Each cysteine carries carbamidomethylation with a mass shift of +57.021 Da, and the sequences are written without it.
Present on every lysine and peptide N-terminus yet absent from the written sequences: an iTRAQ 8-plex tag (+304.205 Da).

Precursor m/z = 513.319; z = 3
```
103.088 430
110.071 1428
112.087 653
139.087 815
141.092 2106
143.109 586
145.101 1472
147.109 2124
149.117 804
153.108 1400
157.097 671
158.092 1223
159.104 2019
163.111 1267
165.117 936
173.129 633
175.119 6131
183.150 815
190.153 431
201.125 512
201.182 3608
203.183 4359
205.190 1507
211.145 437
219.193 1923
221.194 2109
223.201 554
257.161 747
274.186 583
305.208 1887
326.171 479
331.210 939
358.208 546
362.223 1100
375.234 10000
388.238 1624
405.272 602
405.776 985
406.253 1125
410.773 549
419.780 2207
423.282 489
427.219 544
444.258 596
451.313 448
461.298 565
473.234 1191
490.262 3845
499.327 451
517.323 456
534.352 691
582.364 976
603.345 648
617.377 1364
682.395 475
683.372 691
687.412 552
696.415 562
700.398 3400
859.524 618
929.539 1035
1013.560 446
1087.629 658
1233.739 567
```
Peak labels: 175.119 y1 +R | 274.186 y2 +V | 375.234 y3 +T | 490.262 y4 +N(+0.98) | 603.345 y5 +L | 700.398 y6 +P | 419.780 b2^2 +TK | 582.364 b5^2 +PLN(+0.98) | 158.092 y1-NH3 | 257.161 y2-NH3 | 358.208 y3-NH3 | 473.234 y4-NH3 | 683.372 y6-NH3 | 173.129 int TV-CO | 183.150 int PL-CO | 201.125 int TV | 211.145 int PL | 326.171 int PLN(+0.98) | 427.219 int PLN(+0.98)T | 112.087 R-NH3 immonium
Candidate: TKPLN(+0.98)TVR
P(correct): 99%
Calculated mass: 1536.9449 Da; Intensity explained: 42%; Bond coverage: 6 of 7; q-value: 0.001; Measured neutral mass: 1536.935 Da

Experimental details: Species sampled: Capra hircus. Digestion protease: trypsin. The instrument in this experiment was Q Exactive HF.